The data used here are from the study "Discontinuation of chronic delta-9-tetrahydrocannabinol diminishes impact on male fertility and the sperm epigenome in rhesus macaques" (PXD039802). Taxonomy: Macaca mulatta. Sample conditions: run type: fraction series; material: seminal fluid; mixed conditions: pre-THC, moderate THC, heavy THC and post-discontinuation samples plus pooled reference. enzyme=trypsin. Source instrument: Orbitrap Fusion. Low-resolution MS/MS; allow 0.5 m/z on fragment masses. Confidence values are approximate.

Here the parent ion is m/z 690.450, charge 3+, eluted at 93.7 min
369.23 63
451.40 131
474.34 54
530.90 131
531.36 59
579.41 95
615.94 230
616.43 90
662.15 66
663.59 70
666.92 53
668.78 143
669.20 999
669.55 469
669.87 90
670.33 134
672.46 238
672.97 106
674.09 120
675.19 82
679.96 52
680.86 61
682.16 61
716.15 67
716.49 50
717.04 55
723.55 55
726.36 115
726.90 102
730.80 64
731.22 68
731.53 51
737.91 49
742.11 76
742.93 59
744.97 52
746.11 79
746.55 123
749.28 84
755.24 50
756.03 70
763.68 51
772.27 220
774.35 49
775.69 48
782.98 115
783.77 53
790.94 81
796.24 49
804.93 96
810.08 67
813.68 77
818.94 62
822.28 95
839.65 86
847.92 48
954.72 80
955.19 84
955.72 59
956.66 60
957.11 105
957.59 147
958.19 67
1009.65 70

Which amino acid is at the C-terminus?
Lysine, i.e. K.

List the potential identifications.
(+304.21)-K(+304.21)PIIGILM(+15.99)QK(+304.21) (0.99)

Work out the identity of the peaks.
b7^2+ 672.46, b6^2+ 615.94, y1 451.40, b4^2+ 530.90, y3 726.36, y2 579.41, y4 839.65, b8^2+ 746.11, y6 1009.65, b9^2+ 810.08